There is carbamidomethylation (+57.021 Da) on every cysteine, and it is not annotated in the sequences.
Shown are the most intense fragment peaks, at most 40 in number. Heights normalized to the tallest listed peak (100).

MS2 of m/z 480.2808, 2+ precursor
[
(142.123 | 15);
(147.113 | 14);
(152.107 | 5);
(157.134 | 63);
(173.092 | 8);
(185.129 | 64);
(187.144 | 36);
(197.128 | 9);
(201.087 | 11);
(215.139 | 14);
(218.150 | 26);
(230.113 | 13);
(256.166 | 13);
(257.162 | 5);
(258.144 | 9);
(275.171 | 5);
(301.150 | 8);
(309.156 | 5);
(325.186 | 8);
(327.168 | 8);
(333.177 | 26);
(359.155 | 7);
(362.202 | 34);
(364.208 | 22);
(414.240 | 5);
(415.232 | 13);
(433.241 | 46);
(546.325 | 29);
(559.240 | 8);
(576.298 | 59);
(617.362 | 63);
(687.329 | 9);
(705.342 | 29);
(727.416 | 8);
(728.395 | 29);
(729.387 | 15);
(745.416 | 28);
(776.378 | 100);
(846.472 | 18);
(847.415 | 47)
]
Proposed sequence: LTQAIASQK
Confidence in the match: 99%
Elemental formula: C41H74N12O14
Monoisotopic mass: 958.5447 Da
Error: +2.4 ppm
Bonds covered: 8 of 8
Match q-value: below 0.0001
Protein match: Threonine ammonia-lyase (B9G79_13350, A0A1Z3NAI7)
Residues: 343-351
Protein's organism: Bdellovibrio bacteriovorus
Annotation:
147.113: y1+
275.171: y2+
362.202: y3+
433.241: y4+
546.325: y5+
617.362: y6+
745.416: y7+
846.472: y8+
215.139: b2+
414.240: b4+
257.162: y2-H2O+
258.144: y2-NH3+
415.232: y4-H2O+
727.416: y7-H2O+
728.395: y7-NH3+
364.208: y7-H2O++
197.128: b2-H2O+
325.186: b3-H2O+
187.144: a2+
230.113: int TQ
301.150: int TQA
Probable second peptide in the scan: LAAEGSVDAK/2 at m/z 480.76, with b2+ 185.129, y2+ 218.150, b3+ 256.166, y3+ 333.177, y6+ 576.298, y7+ 705.342, y8+ 776.378, y9+ 847.415

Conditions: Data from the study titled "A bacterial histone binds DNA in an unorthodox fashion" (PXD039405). Sample details: organism: Bdellovibrio bacteriovorus; material: cells; extract: whole cell extract; method: Q Exactive, HCD, 120 min gradient. Protein digestion was performed with trypsin. Which fragmentation method? HCD.